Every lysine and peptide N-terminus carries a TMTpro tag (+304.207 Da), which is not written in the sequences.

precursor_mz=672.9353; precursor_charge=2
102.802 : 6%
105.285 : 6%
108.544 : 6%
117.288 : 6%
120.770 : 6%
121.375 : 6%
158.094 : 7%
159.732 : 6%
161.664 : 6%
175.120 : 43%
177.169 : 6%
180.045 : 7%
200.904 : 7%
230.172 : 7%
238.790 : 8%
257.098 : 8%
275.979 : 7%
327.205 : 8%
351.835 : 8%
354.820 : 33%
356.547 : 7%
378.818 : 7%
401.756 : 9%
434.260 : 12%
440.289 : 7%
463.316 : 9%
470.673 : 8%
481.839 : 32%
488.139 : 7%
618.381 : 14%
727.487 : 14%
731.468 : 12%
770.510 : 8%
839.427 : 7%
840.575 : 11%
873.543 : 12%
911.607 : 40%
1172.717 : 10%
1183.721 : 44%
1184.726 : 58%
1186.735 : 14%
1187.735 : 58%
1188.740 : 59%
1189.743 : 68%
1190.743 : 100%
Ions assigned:
| m/z | ion |
|---|---|
| 175.120 | y1 |
| 727.487 | y7 |
| 840.575 | y8 |
| 911.607 | y9 |
| 434.260 | b1 |
| 618.381 | b3 |
| 731.468 | b4 |
| 873.543 | b6 |
| 158.094 | y1-NH3 |
| 327.205 | internal-AALA |
Proposed peptide: EALLAALALR
Assignment confidence: 0.99
PTMs: only the fixed ones
Elemental formula: C55[13C]7H110N14[15N]2O16
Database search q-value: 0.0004
Protein's organism: Mus musculus

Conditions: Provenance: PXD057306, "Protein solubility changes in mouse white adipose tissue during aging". Source organism: Mus musculus. Digestion: trypsin. Tandem mass spectra were obtained on Q Exactive HF by means of HCD fragmentation.